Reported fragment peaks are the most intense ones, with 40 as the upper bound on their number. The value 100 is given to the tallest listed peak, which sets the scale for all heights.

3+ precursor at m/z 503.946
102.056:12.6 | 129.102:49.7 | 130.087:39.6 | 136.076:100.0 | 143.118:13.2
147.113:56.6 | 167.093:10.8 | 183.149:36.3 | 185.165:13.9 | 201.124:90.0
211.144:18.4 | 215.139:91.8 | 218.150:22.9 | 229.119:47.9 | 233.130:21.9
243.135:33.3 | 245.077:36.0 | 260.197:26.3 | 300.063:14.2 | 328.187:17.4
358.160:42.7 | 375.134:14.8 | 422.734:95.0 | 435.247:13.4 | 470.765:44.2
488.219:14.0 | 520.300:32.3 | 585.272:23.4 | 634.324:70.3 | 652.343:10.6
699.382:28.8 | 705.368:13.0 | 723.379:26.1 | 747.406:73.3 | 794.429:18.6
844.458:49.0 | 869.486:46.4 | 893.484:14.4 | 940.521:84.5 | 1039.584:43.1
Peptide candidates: {"IEDIVAGIH[Carbamidomethyl]TSVAK": 0.70}
Observed mass: 1508.816 Da
Peak assignments:
102.056:12.6 [imm. E] | 129.102:49.7 [y1-H2O] | 130.087:39.6 [y1-NH3] | 136.076:100.0 [?] | 143.118:13.2 [?]
147.113:56.6 [y1] | 167.093:10.8 [?] | 183.149:36.3 [?] | 185.165:13.9 [?] | 201.124:90.0 [y2-NH3]
211.144:18.4 [?] | 215.139:91.8 [a2] | 218.150:22.9 [y2] | 229.119:47.9 [int. DI] | 233.130:21.9 [?]
243.135:33.3 [b2] | 245.077:36.0 [int. ED] | 260.197:26.3 [?] | 300.063:14.2 [?] | 328.187:17.4 [int. DIV]
358.160:42.7 [b3] | 375.134:14.8 [?] | 422.734:95.0 [?] | 435.247:13.4 [y8²⁺] | 470.765:44.2 [y9²⁺]
488.219:14.0 [?] | 520.300:32.3 [y10²⁺] | 585.272:23.4 [?] | 634.324:70.3 [?] | 652.343:10.6 [?]
699.382:28.8 [y6] | 705.368:13.0 [?] | 723.379:26.1 [?] | 747.406:73.3 [?] | 794.429:18.6 [?]
844.458:49.0 [?] | 869.486:46.4 [y8] | 893.484:14.4 [?] | 940.521:84.5 [y9] | 1039.584:43.1 [y10]

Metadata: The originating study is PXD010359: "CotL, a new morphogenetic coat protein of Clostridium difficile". The material is from Clostridioides difficile 630. Sample details: strain: 630; material: spores; extract: total spore proteins, urea 8 M. Enzyme: trypsin. The peptide ions were fragmented by HCD; the mass spectrometer was Q Exactive HF.